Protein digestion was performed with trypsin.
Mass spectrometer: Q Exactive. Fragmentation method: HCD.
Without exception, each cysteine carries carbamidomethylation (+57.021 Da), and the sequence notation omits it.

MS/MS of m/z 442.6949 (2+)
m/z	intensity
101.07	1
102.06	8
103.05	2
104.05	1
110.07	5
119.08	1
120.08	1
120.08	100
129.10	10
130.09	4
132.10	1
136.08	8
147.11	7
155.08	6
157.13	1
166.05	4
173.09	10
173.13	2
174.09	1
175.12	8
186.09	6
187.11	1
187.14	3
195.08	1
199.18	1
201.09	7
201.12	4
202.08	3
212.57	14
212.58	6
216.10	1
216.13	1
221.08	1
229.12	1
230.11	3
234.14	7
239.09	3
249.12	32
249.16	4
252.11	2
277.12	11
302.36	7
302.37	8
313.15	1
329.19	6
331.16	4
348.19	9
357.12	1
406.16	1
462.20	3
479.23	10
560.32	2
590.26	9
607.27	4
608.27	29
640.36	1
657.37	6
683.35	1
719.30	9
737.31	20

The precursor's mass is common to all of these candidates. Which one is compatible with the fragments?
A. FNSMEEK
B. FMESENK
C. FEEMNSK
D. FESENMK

C
How many b and y ions does each candidate match? 2 for A, 2 for B, 8 for C and 4 for D.

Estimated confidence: 99%
Peak identities: 120.08: imm(F); 249.12: a2; 608.27: y5; 737.31: y6; 277.12: b2; 479.23: y4; 129.10: y1-18; 590.26: y5-18; 348.19: y3; 719.30: y6-18; 102.06: imm(E); 234.14: y2; 147.11: y1; 130.09: y1-17; 331.16: y3-17; 202.08: internal NS; 462.20: y4-17; 174.09: internal NS-28; 216.13: y2-18; 406.16: b3; 104.05: imm(M)